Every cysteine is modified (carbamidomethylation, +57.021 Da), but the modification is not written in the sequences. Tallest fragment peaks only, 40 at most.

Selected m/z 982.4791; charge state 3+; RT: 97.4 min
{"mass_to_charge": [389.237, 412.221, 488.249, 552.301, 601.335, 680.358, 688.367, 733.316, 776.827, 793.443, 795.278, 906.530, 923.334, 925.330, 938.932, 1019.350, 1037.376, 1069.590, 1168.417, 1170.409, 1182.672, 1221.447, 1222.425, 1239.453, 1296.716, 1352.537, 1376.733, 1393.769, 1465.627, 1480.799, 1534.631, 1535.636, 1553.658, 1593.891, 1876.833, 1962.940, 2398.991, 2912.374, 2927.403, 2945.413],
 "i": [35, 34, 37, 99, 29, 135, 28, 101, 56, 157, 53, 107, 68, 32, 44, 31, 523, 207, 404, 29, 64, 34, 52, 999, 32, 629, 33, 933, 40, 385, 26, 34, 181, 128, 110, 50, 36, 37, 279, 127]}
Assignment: MPYGCGEQNMAILSPNIYILQYLEK (confidence 95%) or PMYGCGEQNMAILSPNIYILQYLEK (confidence 5%)
These differ by one swap of neighbours.
Mods: only the fixed ones
Formula: C132H205N31O39S3
Calculated monoisotopic mass: 2944.4173 Da
Precursor mass error: -0.6 ppm
Precursor neutral mass: 2944.415 Da
Fragment matches (top candidate): y3 389.237 | internal-LSPN 412.221 | internal-PNIY 488.249 | y4 552.301 | internal-PNIYI 601.335 | y5 680.358 | y6 793.443 | b7 795.278 | y7 906.530 | b8 923.334 | b9 1037.376 | y8 1069.590 | b10 1168.417 | y9 1182.672 | b11-18 1221.447 | b11-17 1222.425 | b11 1239.453 | y10 1296.716 | b12 1352.537 | y11-17 1376.733 | y11 1393.769 | b13 1465.627 | y12 1480.799 | b14-18 1534.631 | b14-17 1535.636 | y13 1593.891 | b17 1876.833 | prec 2945.413

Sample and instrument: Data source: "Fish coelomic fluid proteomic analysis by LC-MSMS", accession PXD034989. Protease used: trypsin. The instrument was timsTOF Pro.